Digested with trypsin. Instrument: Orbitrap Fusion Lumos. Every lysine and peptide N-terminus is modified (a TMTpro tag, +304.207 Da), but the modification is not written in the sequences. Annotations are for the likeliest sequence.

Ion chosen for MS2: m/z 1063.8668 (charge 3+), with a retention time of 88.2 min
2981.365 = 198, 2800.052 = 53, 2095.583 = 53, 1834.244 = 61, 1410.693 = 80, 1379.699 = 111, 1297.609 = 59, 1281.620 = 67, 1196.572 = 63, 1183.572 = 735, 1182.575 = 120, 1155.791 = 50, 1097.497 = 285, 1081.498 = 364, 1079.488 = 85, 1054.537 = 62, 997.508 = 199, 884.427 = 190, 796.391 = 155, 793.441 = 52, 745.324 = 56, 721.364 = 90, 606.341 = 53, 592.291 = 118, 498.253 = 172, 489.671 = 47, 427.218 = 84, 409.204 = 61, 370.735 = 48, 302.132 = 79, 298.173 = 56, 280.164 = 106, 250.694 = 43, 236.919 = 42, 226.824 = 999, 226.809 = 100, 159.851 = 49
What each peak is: y9 (1097.497), y10 (1196.572), y11 (1297.609), y12 (1410.693), b3 (606.341), b4 (721.364), b5 (884.427), b6 (997.508), b7 (1054.537), b8 (1183.572), b10 (1379.699), y9-H2O (1079.488), internal-PVT-H2O (280.164), internal-PVT (298.173), internal-TEA (302.132), internal-EPVT (427.218), internal-PVTEA (498.253)
Putative peptide: TAEDYLGEPVTEAVITVP[Oxidation]AYFNDAQR - unlikely